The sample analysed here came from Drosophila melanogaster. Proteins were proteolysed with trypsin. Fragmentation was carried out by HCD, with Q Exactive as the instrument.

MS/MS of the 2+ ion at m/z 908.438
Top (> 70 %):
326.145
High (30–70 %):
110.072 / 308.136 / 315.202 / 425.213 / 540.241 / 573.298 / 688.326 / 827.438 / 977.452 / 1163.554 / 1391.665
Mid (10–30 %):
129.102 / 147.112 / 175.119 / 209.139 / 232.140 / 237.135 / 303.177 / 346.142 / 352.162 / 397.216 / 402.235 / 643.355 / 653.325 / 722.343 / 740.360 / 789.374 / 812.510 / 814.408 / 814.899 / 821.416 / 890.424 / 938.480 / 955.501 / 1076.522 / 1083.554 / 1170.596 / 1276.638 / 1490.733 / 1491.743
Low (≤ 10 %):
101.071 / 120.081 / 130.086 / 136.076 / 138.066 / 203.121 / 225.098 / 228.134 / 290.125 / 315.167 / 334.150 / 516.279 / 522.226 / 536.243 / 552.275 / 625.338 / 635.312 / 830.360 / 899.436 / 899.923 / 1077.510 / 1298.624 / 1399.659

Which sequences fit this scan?
VMDATQSQQPSPQSVGR (prob. 99%)

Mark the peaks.
101.07: immonium Q; 175.12: y1; 203.12: a2; 232.14: y2; 346.14: b3; 625.34: y6-H2O; 643.36: y6; 827.44: y8; 899.44: prec-H2O++; 899.92: prec-NH3++; 938.48: y9-NH3; 955.50: y9; 1083.55: y10; 1170.60: y11; 1298.62: y12

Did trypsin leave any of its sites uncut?
No missed sites.

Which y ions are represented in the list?
y1, y2, y6, y8, y9, y10, y11 and y12.